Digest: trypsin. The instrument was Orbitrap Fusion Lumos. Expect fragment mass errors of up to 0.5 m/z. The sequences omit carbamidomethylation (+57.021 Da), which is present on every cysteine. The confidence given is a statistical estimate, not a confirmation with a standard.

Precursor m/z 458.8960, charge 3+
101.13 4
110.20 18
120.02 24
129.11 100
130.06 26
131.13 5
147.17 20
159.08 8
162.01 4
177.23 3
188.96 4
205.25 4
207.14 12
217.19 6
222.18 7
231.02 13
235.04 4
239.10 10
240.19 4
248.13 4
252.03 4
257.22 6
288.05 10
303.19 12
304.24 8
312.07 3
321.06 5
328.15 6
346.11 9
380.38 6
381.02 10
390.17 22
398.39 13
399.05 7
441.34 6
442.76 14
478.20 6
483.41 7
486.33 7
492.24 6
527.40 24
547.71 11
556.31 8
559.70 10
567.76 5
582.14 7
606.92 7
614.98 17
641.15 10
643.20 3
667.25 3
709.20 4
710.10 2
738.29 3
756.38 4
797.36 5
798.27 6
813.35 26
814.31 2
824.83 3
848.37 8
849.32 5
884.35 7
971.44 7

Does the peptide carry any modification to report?
The answer is no.

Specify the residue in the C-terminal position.
The residue is lysine (K).

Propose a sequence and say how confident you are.
1. KQFSAGDNHSGVK 99%

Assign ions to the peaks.
101.13	a1
110.20	immonium H
120.02	immonium F
129.11	y1-H2O or b2++
147.17	y1
239.10	b2-H2O
257.22	b2
303.19	y3
321.06	y6++
390.17	y4
398.39	y8-H2O++
442.76	y9++
486.33	y10++
527.40	y5
556.31	b11-H2O++
559.70	y11++
614.98	b12++ or y12-H2O++
738.29	y7-H2O
756.38	y7
813.35	y8
814.31	y8 isotope
848.37	b8
849.32	b8 isotope
884.35	y9
971.44	y10

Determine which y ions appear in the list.
y1, y3, y4, y5, y6, y7, y8, y9, y10 and y11.